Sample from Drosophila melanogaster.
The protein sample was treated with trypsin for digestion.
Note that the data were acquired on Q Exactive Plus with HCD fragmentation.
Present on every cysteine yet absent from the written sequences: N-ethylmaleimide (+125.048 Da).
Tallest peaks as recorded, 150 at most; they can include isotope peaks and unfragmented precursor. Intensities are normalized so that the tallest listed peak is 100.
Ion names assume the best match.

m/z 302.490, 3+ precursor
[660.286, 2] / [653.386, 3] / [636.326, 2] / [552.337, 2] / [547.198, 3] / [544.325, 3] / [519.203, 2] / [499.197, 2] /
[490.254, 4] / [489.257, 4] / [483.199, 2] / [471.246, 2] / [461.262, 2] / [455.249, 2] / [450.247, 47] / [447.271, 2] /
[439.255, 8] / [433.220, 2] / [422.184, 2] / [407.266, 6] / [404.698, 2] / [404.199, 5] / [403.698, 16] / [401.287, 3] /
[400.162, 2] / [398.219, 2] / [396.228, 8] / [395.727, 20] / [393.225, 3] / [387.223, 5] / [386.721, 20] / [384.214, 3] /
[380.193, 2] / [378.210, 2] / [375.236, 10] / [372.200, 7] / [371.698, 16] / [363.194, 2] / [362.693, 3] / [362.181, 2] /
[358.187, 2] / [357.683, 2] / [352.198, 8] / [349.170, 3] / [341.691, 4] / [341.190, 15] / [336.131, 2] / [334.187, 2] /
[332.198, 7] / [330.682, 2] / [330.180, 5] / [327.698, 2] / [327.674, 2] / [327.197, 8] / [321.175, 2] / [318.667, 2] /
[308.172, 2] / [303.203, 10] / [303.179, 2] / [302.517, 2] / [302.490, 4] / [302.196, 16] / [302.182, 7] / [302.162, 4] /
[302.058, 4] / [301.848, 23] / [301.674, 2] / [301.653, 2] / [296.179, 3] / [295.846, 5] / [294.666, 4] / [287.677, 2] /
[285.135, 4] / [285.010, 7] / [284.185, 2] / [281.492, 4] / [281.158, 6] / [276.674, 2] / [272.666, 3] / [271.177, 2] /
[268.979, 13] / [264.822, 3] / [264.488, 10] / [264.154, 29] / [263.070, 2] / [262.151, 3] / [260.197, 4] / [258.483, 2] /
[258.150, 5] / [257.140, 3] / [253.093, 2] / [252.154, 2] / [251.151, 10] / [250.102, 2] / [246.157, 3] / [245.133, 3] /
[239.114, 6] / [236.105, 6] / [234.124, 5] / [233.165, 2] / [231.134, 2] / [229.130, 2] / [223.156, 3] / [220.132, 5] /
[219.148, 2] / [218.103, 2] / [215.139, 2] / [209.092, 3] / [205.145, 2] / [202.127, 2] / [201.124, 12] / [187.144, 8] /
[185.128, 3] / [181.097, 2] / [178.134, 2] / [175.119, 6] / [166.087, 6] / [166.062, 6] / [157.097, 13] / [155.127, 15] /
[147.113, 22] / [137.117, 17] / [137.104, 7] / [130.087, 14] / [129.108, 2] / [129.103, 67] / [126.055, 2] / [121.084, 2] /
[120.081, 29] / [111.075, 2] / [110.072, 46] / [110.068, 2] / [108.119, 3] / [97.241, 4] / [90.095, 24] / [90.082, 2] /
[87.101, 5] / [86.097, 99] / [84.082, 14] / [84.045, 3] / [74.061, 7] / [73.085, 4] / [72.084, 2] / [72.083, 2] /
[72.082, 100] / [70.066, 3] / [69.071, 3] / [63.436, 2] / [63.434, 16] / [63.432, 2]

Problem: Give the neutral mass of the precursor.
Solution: In daltons, 904.448, from (m/z − 1.00728) × 3.

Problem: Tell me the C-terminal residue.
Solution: Lysine (K).

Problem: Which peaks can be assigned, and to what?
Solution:
147.113: y1+
74.061: y1++
260.197: y2+
407.266: y3+
544.325: y4+
272.666: y4++
330.180: y5++
403.698: y6++
499.197: b4+
250.102: b4++
129.103: y1-H2O+
130.087: y1-NH3+
264.154: y4-NH3++
321.175: y5-H2O++
371.698: y6-CH4SO++
281.158: parent-CH4SO+++
302.490: parent+++
253.093: internal DH
257.140: internal HF-CO
263.070: internal M[+15.9949]D
285.135: internal HF
398.219: internal HFI
400.162: internal DHF
547.198: internal M[+15.9949]DHF
72.082: V immonium
84.082: K-NH3 immonium
86.097: L/I immonium
110.072: H immonium
120.081: F immonium
73.085: V immonium iso1
87.101: L/I immonium iso1
111.075: H immonium iso1
121.084: F immonium iso1
281.492: parent-CH4SO+++ iso1
330.682: y5++ iso1
372.200: y6-CH4SO++ iso1
404.199: y6++ iso1
404.698: y6++ iso2

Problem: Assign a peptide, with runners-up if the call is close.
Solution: VM[+15.9949]DHFIK, probability 99%